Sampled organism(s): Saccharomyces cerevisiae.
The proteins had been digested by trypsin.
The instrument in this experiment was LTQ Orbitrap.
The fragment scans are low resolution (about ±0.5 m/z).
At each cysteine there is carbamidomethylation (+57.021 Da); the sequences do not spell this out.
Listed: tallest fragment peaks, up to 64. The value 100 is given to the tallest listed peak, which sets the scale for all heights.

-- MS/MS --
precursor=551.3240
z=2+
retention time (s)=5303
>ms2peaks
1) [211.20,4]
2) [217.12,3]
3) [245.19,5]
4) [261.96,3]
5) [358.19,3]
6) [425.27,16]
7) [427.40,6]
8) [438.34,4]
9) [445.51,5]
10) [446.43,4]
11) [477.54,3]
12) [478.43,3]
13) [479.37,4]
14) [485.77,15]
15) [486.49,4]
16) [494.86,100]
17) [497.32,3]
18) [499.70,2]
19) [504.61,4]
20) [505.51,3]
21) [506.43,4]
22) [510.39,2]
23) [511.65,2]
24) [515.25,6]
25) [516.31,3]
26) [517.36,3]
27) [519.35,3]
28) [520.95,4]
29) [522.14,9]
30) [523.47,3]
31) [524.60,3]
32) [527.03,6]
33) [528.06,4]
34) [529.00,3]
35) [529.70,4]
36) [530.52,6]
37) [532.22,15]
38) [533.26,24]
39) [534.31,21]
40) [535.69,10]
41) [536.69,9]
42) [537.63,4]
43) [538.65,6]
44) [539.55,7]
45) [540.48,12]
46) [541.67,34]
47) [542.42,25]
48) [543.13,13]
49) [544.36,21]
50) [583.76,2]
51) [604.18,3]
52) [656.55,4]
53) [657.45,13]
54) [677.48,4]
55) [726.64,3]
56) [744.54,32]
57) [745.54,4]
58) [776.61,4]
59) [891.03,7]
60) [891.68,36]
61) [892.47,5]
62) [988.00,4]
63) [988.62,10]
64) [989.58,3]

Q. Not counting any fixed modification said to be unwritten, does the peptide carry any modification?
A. Yes, the peptide carries a heavy SILAC label on R9.

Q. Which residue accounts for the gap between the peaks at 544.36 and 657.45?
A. The gap equals 113.09 and corresponds to leucine or isoleucine (L/I), which has a residue mass of 113.08.

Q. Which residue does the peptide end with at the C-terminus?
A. Arginine [R].

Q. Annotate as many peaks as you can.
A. y4 at 544.36, y5 +I at 657.45, y6 +S at 744.54, y7 +F at 891.68, y8 +P at 988.62, y8^2 at 494.86, b2 +IP at 211.20, b3 +F at 358.19, y8-18^2 at 485.77, b5-18 at 540.48, p-18^2 at 542.42, p-17^2 at 543.13, y6 M+1 at 745.54, y8 M+1 at 989.58

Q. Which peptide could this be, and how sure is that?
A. IPFSILYSR[+6.0201]
P(correct): 0.99

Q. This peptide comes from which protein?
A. 1,3-beta-glucan synthase component FKS1 (FKS1, P38631), residues 1436 to 1444; it is shared, with other genes numbering 1.

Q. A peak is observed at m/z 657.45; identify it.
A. At m/z 657.45 the ion is y5, which denotes the last 5 residues (ILYSR), charge 1+.